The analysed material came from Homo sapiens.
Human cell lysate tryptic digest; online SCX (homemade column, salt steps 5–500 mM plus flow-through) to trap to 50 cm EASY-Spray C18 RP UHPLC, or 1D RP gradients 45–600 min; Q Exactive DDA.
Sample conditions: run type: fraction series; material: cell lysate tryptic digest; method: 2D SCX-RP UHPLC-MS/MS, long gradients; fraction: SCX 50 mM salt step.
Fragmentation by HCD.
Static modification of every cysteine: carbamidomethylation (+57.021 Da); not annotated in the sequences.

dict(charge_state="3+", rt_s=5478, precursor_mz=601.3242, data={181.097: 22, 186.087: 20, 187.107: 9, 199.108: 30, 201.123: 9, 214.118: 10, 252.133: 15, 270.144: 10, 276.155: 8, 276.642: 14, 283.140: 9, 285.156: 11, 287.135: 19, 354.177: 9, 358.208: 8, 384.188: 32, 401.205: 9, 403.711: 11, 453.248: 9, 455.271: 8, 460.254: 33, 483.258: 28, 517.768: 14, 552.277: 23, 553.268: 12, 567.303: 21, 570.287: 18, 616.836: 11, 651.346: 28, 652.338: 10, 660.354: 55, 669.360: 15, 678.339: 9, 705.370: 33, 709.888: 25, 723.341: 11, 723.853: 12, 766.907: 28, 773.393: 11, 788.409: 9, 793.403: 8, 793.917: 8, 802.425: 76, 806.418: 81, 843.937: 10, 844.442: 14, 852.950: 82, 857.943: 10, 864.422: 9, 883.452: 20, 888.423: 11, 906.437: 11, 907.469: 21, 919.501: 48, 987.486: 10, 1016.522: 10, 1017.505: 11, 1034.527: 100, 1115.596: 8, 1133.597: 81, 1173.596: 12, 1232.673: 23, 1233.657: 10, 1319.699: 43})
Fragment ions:
- y2, 276.16
- y5, 705.37
- y6, 806.42
- y6^2+, 403.71
- y7, 919.50
- y7^2+, 460.25
- y8, 1034.53
- y8^2+, 517.77
- y9, 1133.60
- y9^2+, 567.30
- y10, 1232.67
- y10^2+, 616.84
- y11, 1319.70
- y11^2+, 660.35
- y12^2+, 709.89
- y13^2+, 766.91
- y14^2+, 802.43
- y15^2+, 852.95
- b2, 199.11
- b3, 270.14
- b4, 384.19
- b5, 483.26
- b6, 570.29
- b7, 669.36
- b9, 883.45
- y6-18, 788.41
- y8-18, 1016.52
- y8-17, 1017.51
- y9-18, 1115.60
- y14-17^2+, 793.92
- y15-17^2+, 844.44
- b2-18, 181.10
- b3-18, 252.13
- b6-18, 552.28
- b7-18, 651.35
- int AN, 186.09
- int VS, 187.11
- int NV, 214.12
- int ANV, 285.16
- int TAN, 287.14
- int SVVD, 401.21
Sequence: PTANVSVVDLTCRLEK
Confidence in the match: 99%
Mods: only the fixed ones
Elemental formula: C76H132N22O26S
Error: +5.8 ppm
Share of listed intensity explained: 83%
Source protein: Glyceraldehyde-3-phosphate dehydrogenase (GAPDH, P04406)
Taxon: Homo sapiens
Precursor neutral mass: 1800.951 Da